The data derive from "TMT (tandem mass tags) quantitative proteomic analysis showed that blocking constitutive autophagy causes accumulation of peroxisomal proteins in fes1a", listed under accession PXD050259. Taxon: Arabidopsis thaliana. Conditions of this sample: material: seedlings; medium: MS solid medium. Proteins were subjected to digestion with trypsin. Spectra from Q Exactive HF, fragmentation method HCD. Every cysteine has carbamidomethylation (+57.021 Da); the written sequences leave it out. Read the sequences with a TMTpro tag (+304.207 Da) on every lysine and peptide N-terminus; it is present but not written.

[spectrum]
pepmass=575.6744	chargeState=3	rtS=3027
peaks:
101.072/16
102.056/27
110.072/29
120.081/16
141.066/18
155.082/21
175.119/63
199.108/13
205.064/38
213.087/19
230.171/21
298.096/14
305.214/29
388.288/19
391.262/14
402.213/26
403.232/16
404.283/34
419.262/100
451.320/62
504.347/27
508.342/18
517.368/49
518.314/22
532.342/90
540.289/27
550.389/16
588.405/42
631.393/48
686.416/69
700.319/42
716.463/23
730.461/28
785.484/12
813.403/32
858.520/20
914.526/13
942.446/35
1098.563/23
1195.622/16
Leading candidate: VLAQEADGSVK, probability 99%
Formula: C63[13C]14H131N15[15N]4O24
Bond coverage: 6 of 10
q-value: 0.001
Measured neutral mass: 1724.001 Da
Order not shown by the fragments: E5-S9
Fragment assignments:
* 101.07 = immonium Q
* 102.06 = immonium E
* 305.21 = intact tag
* 404.28 = b(1)
* 451.32 = y(1)
* 517.37 = b(2)
* 550.39 = y(2)
* 588.41 = b(3)
* 716.46 = b(4)
Likely co-fragmented peptide: NLPGVELCHVER [z=3] - y(1) 175.12, y(3) 403.23, b(2) 532.34, y(4) 540.29, b(4) 686.42, y(5) 700.32, b(5) 785.48, y(6) 813.40, b(6) 914.53, y(7) 942.45